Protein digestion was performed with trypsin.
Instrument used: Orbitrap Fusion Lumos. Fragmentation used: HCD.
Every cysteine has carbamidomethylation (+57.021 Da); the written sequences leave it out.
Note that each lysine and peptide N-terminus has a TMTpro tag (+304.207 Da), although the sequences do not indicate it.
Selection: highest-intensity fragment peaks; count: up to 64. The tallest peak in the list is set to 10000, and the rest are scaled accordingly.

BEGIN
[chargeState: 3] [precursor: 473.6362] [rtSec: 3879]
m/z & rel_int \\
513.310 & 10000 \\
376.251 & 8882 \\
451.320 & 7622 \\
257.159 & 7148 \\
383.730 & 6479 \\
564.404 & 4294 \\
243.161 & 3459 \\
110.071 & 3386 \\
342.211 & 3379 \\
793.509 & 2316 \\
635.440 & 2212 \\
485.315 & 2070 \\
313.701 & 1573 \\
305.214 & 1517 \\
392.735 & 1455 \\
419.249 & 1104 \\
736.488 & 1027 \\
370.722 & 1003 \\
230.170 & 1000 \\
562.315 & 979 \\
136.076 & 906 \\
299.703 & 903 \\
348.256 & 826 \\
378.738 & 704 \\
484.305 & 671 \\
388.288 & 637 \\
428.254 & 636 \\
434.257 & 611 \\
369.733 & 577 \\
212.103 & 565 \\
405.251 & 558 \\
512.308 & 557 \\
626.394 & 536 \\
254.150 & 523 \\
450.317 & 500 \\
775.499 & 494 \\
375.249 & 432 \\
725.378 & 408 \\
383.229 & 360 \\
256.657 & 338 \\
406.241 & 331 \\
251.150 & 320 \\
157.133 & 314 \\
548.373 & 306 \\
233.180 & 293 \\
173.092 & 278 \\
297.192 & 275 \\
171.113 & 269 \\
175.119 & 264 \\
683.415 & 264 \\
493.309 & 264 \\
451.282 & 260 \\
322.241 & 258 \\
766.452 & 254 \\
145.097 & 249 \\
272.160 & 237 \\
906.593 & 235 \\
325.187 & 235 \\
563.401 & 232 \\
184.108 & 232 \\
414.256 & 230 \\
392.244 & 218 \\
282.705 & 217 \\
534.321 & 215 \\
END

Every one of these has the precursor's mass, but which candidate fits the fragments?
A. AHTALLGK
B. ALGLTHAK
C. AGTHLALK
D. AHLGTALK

Option: D; peptide: AHLGTALK. Matched b and y ions by option: 5 for A, 2 for B, 8 for C and 16 for D.

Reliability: 99%
Peak identities: 451.320 (y_1), 564.404 (y_2), 282.705 (y_2++), 635.440 (y_3), 736.488 (y_4), 793.509 (y_5), 906.593 (y_6), 376.251 (b_1), 513.310 (b_2), 257.159 (b_2++), 626.394 (b_3), 313.701 (b_3++), 683.415 (b_4), 342.211 (b_4++), 392.735 (b_5++), 428.254 (b_6++), 775.499 (y_5-H2O), 766.452 (b_5-H2O), 383.730 (b_5-H2O++), 419.249 (b_6-H2O++), 348.256 (a_1), 485.315 (a_2), 145.097 (int TA-CO), 171.113 (int LG), 173.092 (int TA), 251.150 (int HL), 254.150 (int LGT-H2O), 272.160 (int LGT), 110.071 (imm H), 305.214 (cleaved tag)